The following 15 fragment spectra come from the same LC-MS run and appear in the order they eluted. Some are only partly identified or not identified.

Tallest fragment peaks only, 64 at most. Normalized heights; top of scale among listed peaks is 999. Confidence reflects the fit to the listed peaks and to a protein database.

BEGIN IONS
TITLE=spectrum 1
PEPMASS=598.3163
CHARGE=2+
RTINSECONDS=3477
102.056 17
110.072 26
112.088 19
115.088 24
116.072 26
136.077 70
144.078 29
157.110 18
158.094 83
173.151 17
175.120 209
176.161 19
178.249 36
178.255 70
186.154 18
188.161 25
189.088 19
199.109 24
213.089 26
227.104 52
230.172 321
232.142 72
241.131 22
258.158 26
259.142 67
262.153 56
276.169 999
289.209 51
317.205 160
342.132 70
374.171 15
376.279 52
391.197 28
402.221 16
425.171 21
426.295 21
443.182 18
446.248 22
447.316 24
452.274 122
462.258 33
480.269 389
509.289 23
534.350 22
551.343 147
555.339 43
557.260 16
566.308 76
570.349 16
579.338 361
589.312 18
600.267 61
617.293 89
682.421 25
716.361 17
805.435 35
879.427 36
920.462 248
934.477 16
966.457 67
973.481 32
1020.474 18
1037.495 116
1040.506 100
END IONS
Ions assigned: 102.056 [immonium E], 112.088 [immonium R-NH3], 136.077 [immonium Y], 157.110 [y1-H2O+], 158.094 [y1-NH3+], 175.120 [y1+], 199.109 [PE-CO internal], 227.104 [PE internal], 230.172 [whole tag], 258.158 [y2-H2O+], 259.142 [y2-NH3+], 276.169 [y2+], 289.209 [a1+], 317.205 [b1+], 342.132 [PED internal], 374.171 [y3-NH3+], 391.197 [y3+], 443.182 [PEDT internal], 452.274 [a2+], 462.258 [b2-H2O+], 480.269 [b2+], 551.343 [a3+], 579.338 [b3+], 589.312 [precursor-H2O++], 600.267 [y5-NH3+], 617.293 [y5+], 716.361 [y6+], 805.435 [b5+], 879.427 [y7+], 920.462 [b6+]
Sequences that fit:
  (+229.16)-SYVPEDTR	confident, 99%
PTMs: a TMT 6/10/11-plex tag on the N-terminus | Formula: C49[13C]4H83N12[15N]O18

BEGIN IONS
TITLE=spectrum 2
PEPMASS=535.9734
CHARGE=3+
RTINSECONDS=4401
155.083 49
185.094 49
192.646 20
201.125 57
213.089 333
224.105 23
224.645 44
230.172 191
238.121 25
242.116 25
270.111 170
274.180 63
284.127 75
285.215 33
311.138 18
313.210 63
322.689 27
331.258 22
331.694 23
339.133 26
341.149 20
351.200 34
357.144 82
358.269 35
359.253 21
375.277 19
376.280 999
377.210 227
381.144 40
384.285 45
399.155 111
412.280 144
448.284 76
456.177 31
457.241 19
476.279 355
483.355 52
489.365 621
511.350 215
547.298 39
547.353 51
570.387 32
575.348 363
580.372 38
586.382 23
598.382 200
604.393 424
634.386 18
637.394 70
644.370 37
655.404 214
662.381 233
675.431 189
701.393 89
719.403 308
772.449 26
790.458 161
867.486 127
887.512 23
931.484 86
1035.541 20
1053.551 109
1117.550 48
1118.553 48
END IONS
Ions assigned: 155.083 [GP internal], 185.094 [PD-CO internal], 213.089 [PD internal], 224.105 [SGP-H2O internal], 230.172 [whole tag], 242.116 [SGP internal], 270.111 [GPD internal], 284.127 [PDA internal], 341.149 [GPDA internal], 357.144 [SGPD internal], 358.269 [y1-H2O+], 359.253 [y1-NH3+], 376.280 [y1+], 377.210 [b1+], 399.155 [PDAD internal], 412.280 [b2-CH4SO+], 448.284 [a2+], 476.279 [b2+], 489.365 [y2+], 511.350 [b3-CH4SO+], 547.353 [a3+], 575.348 [b3+], 586.382 [y3-H2O+], 598.382 [b4-CH4SO+], 604.393 [y3+], 634.386 [a4+], 644.370 [b4-H2O+], 655.404 [b5-CH4SO+], 662.381 [b4+], 675.431 [y4+], 701.393 [b5-H2O+], 719.403 [b5+], 772.449 [y5-H2O+], 790.458 [y5+], 867.486 [b7-CH4SO+], 887.512 [y6+], 931.484 [b7+], 1053.551 [b9-CH4SO+], 1117.550 [b9+], 1118.553 [b9+ iso1]
Sequences that fit:
  (+229.16)-M(+15.99)VVSGPDADIK(+229.16)	confident, 99%
PTMs: a TMT 6/10/11-plex tag on the N-terminus, oxidation on M1 and a TMT 6/10/11-plex tag on K11 | Formula: C64[13C]8H122N14[15N]2O22S

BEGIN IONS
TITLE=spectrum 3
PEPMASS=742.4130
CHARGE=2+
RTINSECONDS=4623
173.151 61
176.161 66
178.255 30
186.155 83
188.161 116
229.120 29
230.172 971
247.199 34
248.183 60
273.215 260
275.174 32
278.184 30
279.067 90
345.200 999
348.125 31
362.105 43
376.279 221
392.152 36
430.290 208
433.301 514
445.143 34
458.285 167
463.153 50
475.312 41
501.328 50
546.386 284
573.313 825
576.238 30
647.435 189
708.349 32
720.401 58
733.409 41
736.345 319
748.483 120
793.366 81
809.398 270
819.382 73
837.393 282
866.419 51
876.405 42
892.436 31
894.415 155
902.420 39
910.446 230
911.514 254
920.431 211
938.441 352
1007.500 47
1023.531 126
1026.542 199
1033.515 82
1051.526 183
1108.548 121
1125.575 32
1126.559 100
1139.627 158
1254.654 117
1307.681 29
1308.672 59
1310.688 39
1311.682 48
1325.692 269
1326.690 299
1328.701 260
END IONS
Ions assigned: 229.120 [ID internal], 230.172 [whole tag], 279.067 [DM(+31.99) internal], 345.200 [b1+], 376.279 [y1+], 392.152 [IDM(+31.99) internal], 430.290 [a2+], 433.301 [y2+], 458.285 [b2+], 546.386 [y3+], 573.313 [b3+], 647.435 [y4+], 708.349 [a4+], 733.409 [precursor-H2O++], 736.345 [b4+], 748.483 [y5+], 809.398 [a5+], 819.382 [b5-H2O+], 837.393 [b5+], 910.446 [a6+], 911.514 [y6+], 920.431 [b6-H2O+], 938.441 [b6+], 1023.531 [a7+], 1026.542 [y7+], 1033.515 [b7-H2O+], 1051.526 [b7+], 1108.548 [b8+], 1139.627 [y8+]
Sequences that fit:
  (+229.16)-DIDM(+31.99)TTLGK(+229.16)	fairly confident, 90%
PTMs: a TMT 6/10/11-plex tag on the N-terminus, dioxidation on M4 and a TMT 6/10/11-plex tag on K9 | Formula: C57[13C]8H112N12[15N]2O22S

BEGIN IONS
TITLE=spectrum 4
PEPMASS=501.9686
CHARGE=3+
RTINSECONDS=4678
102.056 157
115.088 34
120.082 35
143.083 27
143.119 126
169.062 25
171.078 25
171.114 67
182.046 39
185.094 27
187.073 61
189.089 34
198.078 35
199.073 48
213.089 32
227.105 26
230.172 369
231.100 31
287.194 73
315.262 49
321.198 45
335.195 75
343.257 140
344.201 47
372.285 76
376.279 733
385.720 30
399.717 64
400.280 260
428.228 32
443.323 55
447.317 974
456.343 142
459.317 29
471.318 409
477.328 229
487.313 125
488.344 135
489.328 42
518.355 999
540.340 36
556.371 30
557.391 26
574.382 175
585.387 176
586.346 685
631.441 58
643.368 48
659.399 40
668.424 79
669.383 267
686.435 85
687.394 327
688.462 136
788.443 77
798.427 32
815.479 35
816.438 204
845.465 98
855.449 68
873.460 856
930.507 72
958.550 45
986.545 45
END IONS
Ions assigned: 102.056 [immonium E], 115.088 [AA-CO internal], 143.083 [AA internal], 143.119 [GL-CO internal], 171.114 [GL internal], 187.073 [AN(+0.98) internal], 213.089 [TE-H2O internal], 230.172 [whole tag], 231.100 [TE internal], 287.194 [b1+], 372.285 [a2+], 376.279 [y1+], 400.280 [b2+], 443.323 [a3+], 447.317 [y2+], 471.318 [b3+], 518.355 [y3+], 586.346 [b4+], 631.441 [y4+], 659.399 [a5+], 669.383 [b5-H2O+], 687.394 [b5+], 688.462 [y5+], 788.443 [a6+], 798.427 [b6-H2O+], 816.438 [b6+], 845.465 [a7+], 855.449 [b7-H2O+], 873.460 [b7+], 958.550 [a8+], 986.545 [b8+]
Sequences that fit:
  (+229.16)-GLAN(+0.98)TEGLAAK(+229.16)	confident, 99%
PTMs: a TMT 6/10/11-plex tag on the N-terminus, deamidation on N4 and a TMT 6/10/11-plex tag on K11 | Formula: C60[13C]8H116N14[15N]2O21

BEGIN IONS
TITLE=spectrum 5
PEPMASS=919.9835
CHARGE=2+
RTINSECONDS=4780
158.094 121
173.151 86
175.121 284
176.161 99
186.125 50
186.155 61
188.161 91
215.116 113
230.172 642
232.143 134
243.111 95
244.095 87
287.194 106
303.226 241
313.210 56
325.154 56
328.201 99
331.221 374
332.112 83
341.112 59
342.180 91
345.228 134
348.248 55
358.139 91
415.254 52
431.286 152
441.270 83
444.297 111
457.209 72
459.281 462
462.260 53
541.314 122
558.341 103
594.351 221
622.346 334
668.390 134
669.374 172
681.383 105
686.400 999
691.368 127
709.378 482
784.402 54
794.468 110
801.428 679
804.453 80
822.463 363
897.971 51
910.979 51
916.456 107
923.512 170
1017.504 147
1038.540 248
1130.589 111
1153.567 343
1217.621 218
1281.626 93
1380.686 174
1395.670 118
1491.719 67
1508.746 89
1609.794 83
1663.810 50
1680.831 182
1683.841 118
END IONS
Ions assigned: 158.094 [y1-NH3+], 175.121 [y1+], 215.116 [y2-NH3+], 230.172 [whole tag], 232.143 [y2+], 243.111 [QN internal], 244.095 [DQ internal], 303.226 [a1+], 328.201 [y3-NH3+], 331.221 [b1+], 332.112 [TDD internal], 342.180 [QNV internal], 345.228 [y3+], 358.139 [DQN internal], 431.286 [a2+], 441.270 [b2-H2O+], 444.297 [y4+], 457.209 [DQNV internal], 459.281 [b2+], 541.314 [y5-NH3+], 558.341 [y5+], 594.351 [a3+], 622.346 [b3+], 669.374 [y6-NH3+], 681.383 [a4+], 686.400 [y6+], 691.368 [b4-H2O+], 709.378 [b4+], 784.402 [y7-NH3+], 794.468 [a5+], 801.428 [y7+], 804.453 [b5-H2O+], 822.463 [b5+], 910.979 [precursor-H2O++], 916.456 [y8+], 923.512 [b6+], 1017.504 [y9+], 1038.540 [b7+], 1130.589 [y10+], 1153.567 [b8+], 1217.621 [y11+], 1281.626 [b9+], 1380.686 [y12+], 1395.670 [b10+], 1491.719 [y13-NH3+], 1508.746 [y13+]
Sequences that fit:
  (+229.16)-TQYSLTDDQNVLGR	confident, 99%
PTMs: a TMT 6/10/11-plex tag on the N-terminus | Formula: C75[13C]4H128N21[15N]O28

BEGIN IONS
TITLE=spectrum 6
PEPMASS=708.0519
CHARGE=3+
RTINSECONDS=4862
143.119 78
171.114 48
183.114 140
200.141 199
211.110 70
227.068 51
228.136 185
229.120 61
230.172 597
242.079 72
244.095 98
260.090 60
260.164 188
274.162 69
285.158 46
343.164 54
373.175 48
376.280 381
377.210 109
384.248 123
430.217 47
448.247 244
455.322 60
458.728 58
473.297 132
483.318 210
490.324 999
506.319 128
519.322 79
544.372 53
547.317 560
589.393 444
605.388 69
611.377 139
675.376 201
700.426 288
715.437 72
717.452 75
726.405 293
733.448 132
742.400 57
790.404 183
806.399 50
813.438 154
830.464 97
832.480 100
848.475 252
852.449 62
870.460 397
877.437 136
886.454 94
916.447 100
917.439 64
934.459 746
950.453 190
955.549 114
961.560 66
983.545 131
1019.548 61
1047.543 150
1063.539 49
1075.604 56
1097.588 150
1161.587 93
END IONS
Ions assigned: 230.172 [whole tag], 242.079 [DSG-H2O internal], 260.090 [DSG internal], 285.158 [GLN internal], 343.164 [VQD internal], 373.175 [DSGL internal], 376.280 [y1+], 473.297 [y2-NH3+], 490.324 [y2+], 589.393 [y3+], 700.426 [y4-NH3+], 717.452 [y4+], 806.399 [b5+], 832.480 [y5+], 950.453 [b7+], 1063.539 [b8+]
Sequences that fit:
  (+229.16)-M(+31.99)AVQDSGLNLDQVNK(+229.16)	fairly confident, 90%
PTMs: a TMT 6/10/11-plex tag on the N-terminus, dioxidation on M1 and a TMT 6/10/11-plex tag on K15 | Formula: C83[13C]8H154N22[15N]2O31S

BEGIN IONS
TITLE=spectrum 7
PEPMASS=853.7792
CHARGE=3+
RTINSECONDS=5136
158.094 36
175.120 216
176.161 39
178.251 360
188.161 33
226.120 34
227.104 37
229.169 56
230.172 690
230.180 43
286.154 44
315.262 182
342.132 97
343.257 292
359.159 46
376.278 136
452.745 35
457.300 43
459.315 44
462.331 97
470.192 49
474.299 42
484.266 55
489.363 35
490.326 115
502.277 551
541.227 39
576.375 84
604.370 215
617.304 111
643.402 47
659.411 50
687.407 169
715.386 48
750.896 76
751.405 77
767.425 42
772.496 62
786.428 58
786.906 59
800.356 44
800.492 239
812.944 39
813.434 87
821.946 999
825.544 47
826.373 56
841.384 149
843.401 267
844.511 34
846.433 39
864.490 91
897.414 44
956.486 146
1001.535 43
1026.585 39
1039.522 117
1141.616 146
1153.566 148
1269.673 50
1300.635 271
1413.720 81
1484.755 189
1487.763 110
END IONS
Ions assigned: 230.172 [whole tag], 315.262 [a1+], 343.257 [b1+], 376.278 [y1+], 452.745 [y5++], 489.363 [y2+], 715.386 [b5+], 767.425 [y4+], 1001.535 [y6+]
Sequences that fit:
  (+229.16)-IEAGDELTEGSINPHDM(+31.99)LK(+229.16)	tentative, 40%

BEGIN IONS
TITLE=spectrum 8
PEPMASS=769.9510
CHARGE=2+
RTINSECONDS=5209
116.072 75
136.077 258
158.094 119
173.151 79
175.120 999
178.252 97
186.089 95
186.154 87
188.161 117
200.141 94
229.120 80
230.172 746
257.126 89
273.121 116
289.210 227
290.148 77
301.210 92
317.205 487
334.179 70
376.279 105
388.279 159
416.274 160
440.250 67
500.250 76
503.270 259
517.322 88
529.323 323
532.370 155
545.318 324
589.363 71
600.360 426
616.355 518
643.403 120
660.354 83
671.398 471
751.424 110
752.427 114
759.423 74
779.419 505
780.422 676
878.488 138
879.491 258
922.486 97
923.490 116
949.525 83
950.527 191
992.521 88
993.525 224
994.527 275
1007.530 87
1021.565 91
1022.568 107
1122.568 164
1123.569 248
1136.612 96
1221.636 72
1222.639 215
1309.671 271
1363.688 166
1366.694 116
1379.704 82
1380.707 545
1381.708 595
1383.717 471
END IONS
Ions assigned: 136.077 [immonium Y], 230.172 [whole tag], 289.210 [a1+], 317.205 [b1+], 376.279 [y1+], 503.270 [b3+], 532.370 [y3+], 616.355 [b4+], 751.424 [a5+], 779.419 [b5+], 1007.530 [b7+]
Sequences that fit:
  (+229.16)-SADIYLN(+0.98)GVK(+229.16)	confident, 98%
PTMs: a TMT 6/10/11-plex tag on the N-terminus, deamidation on N7 and a TMT 6/10/11-plex tag on K10 | Formula: C64[13C]8H117N13[15N]2O21

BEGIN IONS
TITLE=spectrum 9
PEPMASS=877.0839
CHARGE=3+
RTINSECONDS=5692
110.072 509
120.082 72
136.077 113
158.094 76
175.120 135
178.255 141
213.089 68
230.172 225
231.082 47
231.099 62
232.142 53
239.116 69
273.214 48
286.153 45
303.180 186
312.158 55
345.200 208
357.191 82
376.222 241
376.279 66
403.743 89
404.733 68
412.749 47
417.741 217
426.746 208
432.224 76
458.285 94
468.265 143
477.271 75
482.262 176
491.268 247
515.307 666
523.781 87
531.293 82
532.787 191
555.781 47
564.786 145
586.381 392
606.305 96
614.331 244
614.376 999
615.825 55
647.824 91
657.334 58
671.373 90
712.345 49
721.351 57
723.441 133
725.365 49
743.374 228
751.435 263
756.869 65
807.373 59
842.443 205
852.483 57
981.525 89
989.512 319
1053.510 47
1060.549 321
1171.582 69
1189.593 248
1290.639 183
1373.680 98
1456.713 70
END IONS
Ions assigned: 110.072 [immonium H], 120.082 [immonium F], 158.094 [y1-NH3+], 175.120 [y1+], 213.089 [TE-H2O internal], 230.172 [whole tag], 231.099 [TE internal], 232.142 [y2+], 239.116 [HT internal], 286.153 [y3-NH3+], 303.180 [y3+], 345.200 [b1+], 376.222 [b5++], 417.741 [b6-H2O++], 426.746 [b6++], 432.224 [y4+], 458.285 [b2+], 482.262 [b7-H2O++], 491.268 [b7++], 515.307 [b3+], 531.293 [y5+], 586.381 [a4+], 614.331 [y6-CH4SO+], 614.376 [b4+], 723.441 [a5+], 743.374 [y7-CH4SO+], 751.435 [b5+], 807.373 [y7+], 842.443 [y8-CH4SO+], 852.483 [b6+], 981.525 [b7+], 989.512 [y9-CH4SO+], 1053.510 [y9+], 1060.549 [y10-CH4SO+], 1189.593 [y11-CH4SO+], 1290.639 [y12-CH4SO+]
Sequences that fit:
  (+229.16)-DLGVHTEMM(+31.99)TEAFVEM(+15.99)VEAGR	tentative, 50%
  (+229.16)-DLGVHTEM(+31.99)MTEAFVEM(+15.99)VEAGR	tentative, 40%

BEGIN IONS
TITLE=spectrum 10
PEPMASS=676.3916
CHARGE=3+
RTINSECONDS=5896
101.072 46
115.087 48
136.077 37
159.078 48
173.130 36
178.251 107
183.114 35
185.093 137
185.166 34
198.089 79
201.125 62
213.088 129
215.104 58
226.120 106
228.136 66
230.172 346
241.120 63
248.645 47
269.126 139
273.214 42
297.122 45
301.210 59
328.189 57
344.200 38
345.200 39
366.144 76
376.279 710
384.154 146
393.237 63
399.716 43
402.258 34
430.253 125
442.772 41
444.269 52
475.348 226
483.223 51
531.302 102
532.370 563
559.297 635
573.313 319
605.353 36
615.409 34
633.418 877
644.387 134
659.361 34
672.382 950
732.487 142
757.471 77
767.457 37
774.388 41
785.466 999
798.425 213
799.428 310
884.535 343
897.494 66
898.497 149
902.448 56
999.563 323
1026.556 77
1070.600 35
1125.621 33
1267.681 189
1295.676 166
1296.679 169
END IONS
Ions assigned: 159.078 [TG internal], 173.130 [VT-CO internal], 183.114 [VT-H2O internal], 201.125 [VT internal], 215.104 [VD internal], 228.136 [GAV internal], 230.172 [whole tag], 273.214 [a1+], 297.122 [AN(-17.03)GA internal], 301.210 [b1+], 328.189 [LVD internal], 376.279 [y1+], 402.258 [a2+], 430.253 [b2+], 475.348 [y2+], 531.302 [a3+], 532.370 [y3+], 559.297 [b3+], 615.409 [y4-H2O+], 633.418 [y4+], 644.387 [a4+], 672.382 [b4+], 732.487 [y5+], 757.471 [a5+], 767.457 [b5-H2O+], 785.466 [b5+], 884.535 [b6+], 999.563 [b7+], 1070.600 [b8+], 1125.621 [y10-H2O+], 1267.681 [a11+], 1295.676 [b11+], 1296.679 [b11+ iso1]
Sequences that fit:
  (+229.16)-AEEILVDAN(-17.03)GAVTGVK(+229.16)	leaning, 70%

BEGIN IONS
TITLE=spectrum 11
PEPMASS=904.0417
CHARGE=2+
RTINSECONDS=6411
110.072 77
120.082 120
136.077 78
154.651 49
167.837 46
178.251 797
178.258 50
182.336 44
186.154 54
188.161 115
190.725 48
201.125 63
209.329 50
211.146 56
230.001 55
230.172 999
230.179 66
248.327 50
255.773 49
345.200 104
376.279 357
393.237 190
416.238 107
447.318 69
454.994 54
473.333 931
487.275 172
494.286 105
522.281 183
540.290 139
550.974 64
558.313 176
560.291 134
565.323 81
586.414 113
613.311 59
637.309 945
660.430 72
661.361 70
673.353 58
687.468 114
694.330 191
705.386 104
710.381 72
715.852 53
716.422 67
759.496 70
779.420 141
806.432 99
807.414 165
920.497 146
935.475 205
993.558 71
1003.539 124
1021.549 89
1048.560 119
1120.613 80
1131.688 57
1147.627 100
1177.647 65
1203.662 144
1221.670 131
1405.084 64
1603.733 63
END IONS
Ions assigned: 136.077 [immonium Y], 201.125 [TV internal], 211.146 [LP internal], 230.172 [whole tag], 376.279 [y1+], 393.237 [b1+], 473.333 [y2+], 494.286 [a2+], 522.281 [b2+], 586.414 [y3+], 637.309 [b3+], 687.468 [y4+], 694.330 [b4+], 779.420 [a5+], 807.414 [b5+], 920.497 [b6+], 993.558 [a7+], 1003.539 [b7-H2O+], 1021.549 [b7+], 1120.613 [b8+], 1203.662 [b9-H2O+], 1221.670 [b9+]
Sequences that fit:
  (+229.16)-YEN(+0.98)GLLTVTLPK(+229.16)	confident, 99%
PTMs: a TMT 6/10/11-plex tag on the N-terminus, deamidation on N3 and a TMT 6/10/11-plex tag on K12 | Formula: C78[13C]8H141N15[15N]2O24

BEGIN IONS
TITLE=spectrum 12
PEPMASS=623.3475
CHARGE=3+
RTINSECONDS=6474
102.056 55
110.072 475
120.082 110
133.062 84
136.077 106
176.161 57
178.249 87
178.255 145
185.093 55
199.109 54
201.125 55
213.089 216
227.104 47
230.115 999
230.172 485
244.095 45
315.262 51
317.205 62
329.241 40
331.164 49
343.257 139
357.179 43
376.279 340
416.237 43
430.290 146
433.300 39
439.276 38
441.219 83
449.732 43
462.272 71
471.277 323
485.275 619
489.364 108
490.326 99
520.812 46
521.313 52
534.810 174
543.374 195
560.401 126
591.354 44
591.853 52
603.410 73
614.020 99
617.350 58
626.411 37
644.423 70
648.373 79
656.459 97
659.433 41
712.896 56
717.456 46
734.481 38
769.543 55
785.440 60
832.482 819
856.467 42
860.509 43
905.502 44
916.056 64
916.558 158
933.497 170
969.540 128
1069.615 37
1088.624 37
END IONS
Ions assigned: 102.056 [immonium E], 110.072 [immonium H], 120.082 [immonium F], 133.062 [y1+], 199.109 [TP internal], 213.089 [y2-NH3+], 230.115 [y2+], 230.172 [whole tag], 244.095 [NE internal], 315.262 [a1+], 331.164 [y3+], 343.257 [b1+], 357.179 [LNE internal], 485.275 [b7++], 490.326 [b2+], 534.810 [b8++], 591.354 [b9++], 591.853 [b9++ iso1], 603.410 [b3+], 648.373 [b10++], 712.896 [b11++], 717.456 [b5+], 832.482 [b6+], 969.540 [b7+]
Sequences that fit:
  (+229.16)-LFLGGDHVLNEITPN	confident, 99%
PTMs: a TMT 6/10/11-plex tag on the N-terminus | Formula: C82[13C]4H135N20[15N]O25

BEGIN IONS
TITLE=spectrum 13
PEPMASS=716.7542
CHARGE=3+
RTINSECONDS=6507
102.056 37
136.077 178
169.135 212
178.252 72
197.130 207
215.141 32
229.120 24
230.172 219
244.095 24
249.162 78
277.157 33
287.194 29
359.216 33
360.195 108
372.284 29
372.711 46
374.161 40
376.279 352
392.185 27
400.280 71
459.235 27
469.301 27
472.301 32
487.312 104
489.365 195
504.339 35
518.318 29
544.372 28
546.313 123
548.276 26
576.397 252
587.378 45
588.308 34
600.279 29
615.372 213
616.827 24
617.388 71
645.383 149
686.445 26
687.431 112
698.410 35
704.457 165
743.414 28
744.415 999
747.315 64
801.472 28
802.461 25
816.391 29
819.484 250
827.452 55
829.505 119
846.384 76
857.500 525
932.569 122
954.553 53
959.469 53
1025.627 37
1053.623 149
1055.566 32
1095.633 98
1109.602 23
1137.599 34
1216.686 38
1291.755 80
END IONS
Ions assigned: 102.056 [immonium E], 136.077 [immonium Y], 169.135 [PV-CO internal], 197.130 [PV internal], 229.120 [LD internal], 230.172 [whole tag], 244.095 [DQ internal], 249.162 [YL-CO internal], 277.157 [YL internal], 287.194 [b1+], 360.195 [PVY internal], 372.284 [a2+], 376.279 [y1+], 392.185 [YLD internal], 400.280 [b2+], 469.301 [b3-H2O+], 487.312 [b3+], 489.365 [y2+], 576.397 [y3+], 587.378 [a4+], 588.308 [PVYLD internal], 615.372 [b4+], 686.445 [y4-H2O+], 687.431 [y4-NH3+], 704.457 [y4+], 744.415 [b5+], 801.472 [y5-H2O+], 802.461 [y5-NH3+], 819.484 [y5+], 829.505 [a6+], 857.500 [b6+], 932.569 [y6+], 954.553 [b7+], 1025.627 [a8+], 1053.623 [b8+], 1095.633 [y7+], 1216.686 [b9+], 1291.755 [y9+]
Sequences that fit:
  (+229.16)-GLSQEIPVYLDQSLK(+229.16)	confident, 99%
PTMs: a TMT 6/10/11-plex tag on the N-terminus and a TMT 6/10/11-plex tag on K15 | Formula: C92[13C]8H164N20[15N]2O29

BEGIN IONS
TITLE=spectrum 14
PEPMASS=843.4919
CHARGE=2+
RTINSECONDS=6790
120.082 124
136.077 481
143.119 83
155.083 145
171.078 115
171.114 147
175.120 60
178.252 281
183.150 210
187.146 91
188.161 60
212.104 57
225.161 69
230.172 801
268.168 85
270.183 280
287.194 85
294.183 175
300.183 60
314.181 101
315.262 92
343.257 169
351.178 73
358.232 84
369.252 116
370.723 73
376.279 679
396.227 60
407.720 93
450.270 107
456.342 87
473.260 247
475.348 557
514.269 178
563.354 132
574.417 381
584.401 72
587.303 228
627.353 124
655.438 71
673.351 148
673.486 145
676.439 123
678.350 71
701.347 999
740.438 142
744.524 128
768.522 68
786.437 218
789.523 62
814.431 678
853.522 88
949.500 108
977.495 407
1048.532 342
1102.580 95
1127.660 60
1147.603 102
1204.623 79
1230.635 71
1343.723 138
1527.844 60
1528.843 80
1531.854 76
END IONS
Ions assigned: 175.120 [y1+], 230.172 [whole tag], 314.181 [y3-NH3+], 315.262 [a1+], 343.257 [b1+], 456.342 [b2+], 584.401 [b3+], 655.438 [b4+], 768.522 [b5+], 1102.580 [y10+], 1127.660 [b8+], 1230.635 [y11+], 1343.723 [y12+]
Sequences that fit:
  (+229.16)-IIQALTQ(+0.98)EVEVGR	fairly confident, 85%
PTMs: a TMT 6/10/11-plex tag on the N-terminus and deamidation on Q7 | Formula: C71[13C]4H129N18[15N]O24

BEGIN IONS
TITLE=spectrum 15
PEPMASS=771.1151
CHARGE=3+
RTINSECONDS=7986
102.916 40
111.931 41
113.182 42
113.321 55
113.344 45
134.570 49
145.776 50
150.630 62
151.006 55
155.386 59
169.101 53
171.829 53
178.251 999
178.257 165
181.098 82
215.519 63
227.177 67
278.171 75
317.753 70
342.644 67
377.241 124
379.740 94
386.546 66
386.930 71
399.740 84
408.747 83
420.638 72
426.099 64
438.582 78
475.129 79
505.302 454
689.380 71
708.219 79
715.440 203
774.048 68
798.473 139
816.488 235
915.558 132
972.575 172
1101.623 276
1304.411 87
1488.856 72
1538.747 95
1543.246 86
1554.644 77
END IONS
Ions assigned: 227.177 [y2-H2O+], 377.241 [b1+], 505.302 [b2+], 715.440 [b4+], 798.473 [b5-H2O+], 816.488 [b5+], 915.558 [b6+], 972.575 [b7+], 1101.623 [b8+]
Sequences that fit:
  (+229.16)-FQPITVGEPTVEQAVQILL	fairly confident, 90%
PTMs: a TMT 6/10/11-plex tag on the N-terminus | Formula: C104[13C]4H176N23[15N]O31

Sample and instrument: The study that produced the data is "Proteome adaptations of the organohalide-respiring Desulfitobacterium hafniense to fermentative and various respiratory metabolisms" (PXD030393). The analysed material came from Desulfitobacterium hafniense DCB-2. The sample: strain: DCB-2; material: cells; extract: OFF-Gel peptide fraction; fraction: 01. Proteolysis: trypsin. Fragmentation by HCD; spectra measured on Orbitrap Fusion Lumos.